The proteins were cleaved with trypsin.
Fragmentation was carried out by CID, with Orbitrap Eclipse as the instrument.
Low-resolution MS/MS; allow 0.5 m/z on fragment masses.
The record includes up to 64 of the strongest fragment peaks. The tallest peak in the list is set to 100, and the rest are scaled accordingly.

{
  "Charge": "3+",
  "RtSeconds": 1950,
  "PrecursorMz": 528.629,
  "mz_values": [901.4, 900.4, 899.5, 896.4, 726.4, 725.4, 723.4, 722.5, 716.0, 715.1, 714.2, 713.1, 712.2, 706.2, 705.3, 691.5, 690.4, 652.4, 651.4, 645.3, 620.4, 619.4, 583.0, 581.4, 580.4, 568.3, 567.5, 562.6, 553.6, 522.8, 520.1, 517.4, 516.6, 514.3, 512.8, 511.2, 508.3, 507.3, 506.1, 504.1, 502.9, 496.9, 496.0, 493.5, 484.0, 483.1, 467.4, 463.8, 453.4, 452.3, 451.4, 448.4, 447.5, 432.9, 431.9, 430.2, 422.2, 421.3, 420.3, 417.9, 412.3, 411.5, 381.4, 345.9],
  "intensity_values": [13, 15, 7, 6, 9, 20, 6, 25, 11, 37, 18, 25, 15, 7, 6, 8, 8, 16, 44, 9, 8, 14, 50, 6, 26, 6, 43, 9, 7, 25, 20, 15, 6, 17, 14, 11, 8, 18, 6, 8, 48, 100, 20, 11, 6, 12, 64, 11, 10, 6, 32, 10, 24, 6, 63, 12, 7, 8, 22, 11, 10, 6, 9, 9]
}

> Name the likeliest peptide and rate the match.
(tmtpro)-DTGFHAAEK(tmtpro)
Posterior probability: 99%
Alternatives: n/a

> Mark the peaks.
y1 451.4; y2 580.4; y3 651.4; y4 722.5; y5++ 430.2; y8++ 583.0; b1 420.3; b4 725.4; b5++ 431.9; b6++ 467.4; b7++ 502.9; b8++ 567.5; p-H2O+++ 522.8; y1 isotope 452.3; y2 isotope 581.4; y3 isotope 652.4; y4 isotope 723.4; b4 isotope 726.4

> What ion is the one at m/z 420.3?
That's b1 at m/z 420.3, in other words the first residue (D), charge 1+.

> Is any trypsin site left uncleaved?
Zero missed sites.

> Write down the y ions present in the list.
y1, y2, y3, y4, y5 and y8.